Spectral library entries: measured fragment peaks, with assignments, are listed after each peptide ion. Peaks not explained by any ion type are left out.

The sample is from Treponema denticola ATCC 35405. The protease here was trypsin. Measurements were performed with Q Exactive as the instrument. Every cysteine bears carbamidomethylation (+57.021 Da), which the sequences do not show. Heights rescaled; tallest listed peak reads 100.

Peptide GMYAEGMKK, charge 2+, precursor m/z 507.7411
	129.102 73% y1-H2O
	130.086 11% y1-NH3
	136.076 100% immonium Y
	147.113 15% y1
	161.075 25% a2
	187.072 5% int. EG
	189.069 8% b2
	201.087 3% int. AE
	207.113 12% int. YA-CO
	235.107 8% int. YA
	257.197 4% y2-H2O
	258.109 10% int. AEG
	260.141 5% int. MK
	275.208 13% y2
	352.131 4% b3
	463.270 13% y4
	574.304 5% y5-H2O
	592.313 11% y5
	663.350 21% y6
	826.412 15% y7
	850.361 3% b8-H2O
Confidence in the match: almost certain